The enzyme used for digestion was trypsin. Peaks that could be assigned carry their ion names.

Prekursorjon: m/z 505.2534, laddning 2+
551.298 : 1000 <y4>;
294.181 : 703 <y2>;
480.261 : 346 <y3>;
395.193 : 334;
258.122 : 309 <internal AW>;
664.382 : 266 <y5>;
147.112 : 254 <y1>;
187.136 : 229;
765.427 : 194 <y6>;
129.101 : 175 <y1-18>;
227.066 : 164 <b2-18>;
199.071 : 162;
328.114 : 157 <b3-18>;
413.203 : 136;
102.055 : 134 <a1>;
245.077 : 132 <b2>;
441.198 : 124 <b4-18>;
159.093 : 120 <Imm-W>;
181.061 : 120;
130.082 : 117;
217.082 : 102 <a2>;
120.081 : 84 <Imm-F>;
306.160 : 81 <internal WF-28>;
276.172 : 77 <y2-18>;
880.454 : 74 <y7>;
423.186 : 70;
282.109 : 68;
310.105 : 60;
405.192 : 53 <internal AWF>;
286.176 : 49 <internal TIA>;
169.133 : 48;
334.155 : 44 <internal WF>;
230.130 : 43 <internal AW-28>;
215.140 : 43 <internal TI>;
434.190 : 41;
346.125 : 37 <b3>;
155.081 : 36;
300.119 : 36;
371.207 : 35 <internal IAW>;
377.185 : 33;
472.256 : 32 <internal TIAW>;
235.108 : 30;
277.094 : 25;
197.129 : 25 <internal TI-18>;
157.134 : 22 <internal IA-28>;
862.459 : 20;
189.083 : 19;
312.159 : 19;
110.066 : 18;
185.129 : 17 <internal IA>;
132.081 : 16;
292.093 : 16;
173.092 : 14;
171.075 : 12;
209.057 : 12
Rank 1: EDTIAWFK
Estimated confidence: confident, 99%
Monoisotopic mass: 1008.4916 Da
Explained intensity: 74%
Bond coverage: 7 of 7
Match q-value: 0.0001
Precursor neutral mass: 1008.492 Da